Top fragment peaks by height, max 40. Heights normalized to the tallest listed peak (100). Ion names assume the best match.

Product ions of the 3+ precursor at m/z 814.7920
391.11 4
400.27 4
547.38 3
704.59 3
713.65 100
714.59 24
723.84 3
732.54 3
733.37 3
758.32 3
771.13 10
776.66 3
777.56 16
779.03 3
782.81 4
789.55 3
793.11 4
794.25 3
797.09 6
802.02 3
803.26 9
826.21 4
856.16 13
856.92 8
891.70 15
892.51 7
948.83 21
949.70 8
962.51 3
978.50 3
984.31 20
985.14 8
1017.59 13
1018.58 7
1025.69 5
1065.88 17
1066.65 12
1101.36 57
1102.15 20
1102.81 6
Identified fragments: 547.38 [b5+]; 713.65 [y14++]; 732.54 [b7+]; 771.13 [y15++]; 803.26 [b8+]; 856.16 [y17++]; 891.70 [y18++]; 948.83 [y19++]; 984.31 [y20++]; 1017.59 [b10+]; 1018.58 [b10+ M+1]; 1065.88 [y21++]; 1101.36 [y22++]
Interpretation: IKAYANAAVDPAIMGIGPVSATRR, probable, 90%
Modifications: none; Explained intensity: 63%; Backbone bonds with an ion: 9 of 23; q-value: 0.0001

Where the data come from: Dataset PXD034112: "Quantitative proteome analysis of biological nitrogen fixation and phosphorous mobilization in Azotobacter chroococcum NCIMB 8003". Sample conditions: organism: Azotobacter chroococcum; strain: NCIMB 8003; material: cells. Protease: trypsin. Measured on Orbitrap Fusion (CID). Fragments were measured at unit resolution, so match them within 0.5 m/z.